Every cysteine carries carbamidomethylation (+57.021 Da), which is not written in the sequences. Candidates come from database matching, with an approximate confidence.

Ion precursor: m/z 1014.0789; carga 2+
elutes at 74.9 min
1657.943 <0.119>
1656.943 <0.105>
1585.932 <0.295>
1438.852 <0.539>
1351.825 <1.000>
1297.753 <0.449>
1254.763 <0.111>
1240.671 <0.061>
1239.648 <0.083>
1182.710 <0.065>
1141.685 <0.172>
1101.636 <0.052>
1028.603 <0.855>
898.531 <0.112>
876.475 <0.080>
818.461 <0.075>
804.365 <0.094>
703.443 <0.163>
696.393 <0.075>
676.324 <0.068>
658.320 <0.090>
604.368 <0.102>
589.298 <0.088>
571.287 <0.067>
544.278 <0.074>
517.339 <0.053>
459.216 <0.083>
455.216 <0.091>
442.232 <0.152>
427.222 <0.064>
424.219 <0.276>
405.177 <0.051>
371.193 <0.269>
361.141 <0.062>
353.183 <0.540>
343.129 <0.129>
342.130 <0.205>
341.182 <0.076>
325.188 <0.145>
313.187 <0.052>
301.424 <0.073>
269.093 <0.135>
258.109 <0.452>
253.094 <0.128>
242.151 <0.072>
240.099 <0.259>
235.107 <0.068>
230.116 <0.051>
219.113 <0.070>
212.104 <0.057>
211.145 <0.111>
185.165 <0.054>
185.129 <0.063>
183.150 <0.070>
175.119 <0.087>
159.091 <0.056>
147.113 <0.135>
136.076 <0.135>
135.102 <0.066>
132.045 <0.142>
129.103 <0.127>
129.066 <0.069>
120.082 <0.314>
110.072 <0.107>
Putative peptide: EQLAFSPLLPLDVSALSVK
Certainty: very strong, 99%
Lower-ranked matches: nothing close
Monoisotopic mass: 2026.1350 Da
Share of listed intensity explained: 69%
Protein match: Protein-glucosylgalactosylhydroxylysine glucosidase (pgghg, A0JMP0)
Residues: 565-583
Precursor neutral mass: 2026.143 Da
Ion assignments:
1657.943 <0.119> = y16 iso1
1656.943 <0.105> = y16
1585.932 <0.295> = y15
1438.852 <0.539> = y14
1351.825 <1.000> = y13
1297.753 <0.449> = ?
1254.763 <0.111> = y12
1240.671 <0.061> = ?
1239.648 <0.083> = ?
1182.710 <0.065> = ?
1141.685 <0.172> = y11
1101.636 <0.052> = ?
1028.603 <0.855> = y10
898.531 <0.112> = ?
876.475 <0.080> = ?
818.461 <0.075> = y8
804.365 <0.094> = ?
703.443 <0.163> = y7
696.393 <0.075> = ?
676.324 <0.068> = b6
658.320 <0.090> = b6-H2O
604.368 <0.102> = y6
589.298 <0.088> = b5
571.287 <0.067> = b5-H2O
544.278 <0.074> = ?
517.339 <0.053> = y5
459.216 <0.083> = ?
455.216 <0.091> = ?
442.232 <0.152> = b4
427.222 <0.064> = ?
424.219 <0.276> = b4-H2O
405.177 <0.051> = ?
371.193 <0.269> = b3
361.141 <0.062> = ?
353.183 <0.540> = b3-H2O
343.129 <0.129> = ?
342.130 <0.205> = ?
341.182 <0.076> = ?
325.188 <0.145> = ?
313.187 <0.052> = int(QLA)
301.424 <0.073> = ?
269.093 <0.135> = ?
258.109 <0.452> = b2
253.094 <0.128> = ?
242.151 <0.072> = int(QL)
240.099 <0.259> = b2-H2O
235.107 <0.068> = int(FS)
230.116 <0.051> = a2
219.113 <0.070> = int(AF)
212.104 <0.057> = ?
211.145 <0.111> = int(PL)
185.165 <0.054> = ?
185.129 <0.063> = int(LA)
183.150 <0.070> = int(PL-CO)
175.119 <0.087> = ?
159.091 <0.056> = ?
147.113 <0.135> = y1
136.076 <0.135> = ?
135.102 <0.066> = ?
132.045 <0.142> = ?
129.103 <0.127> = y1-H2O
129.066 <0.069> = ?
120.082 <0.314> = immonium F
110.072 <0.107> = ?

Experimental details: Taxonomy: Danio rerio. Conditions of this sample: material: gastrointestinal tract. Proteins were cut into peptides with trypsin. The instrument was Q Exactive HF, and the fragmentation method was HCD.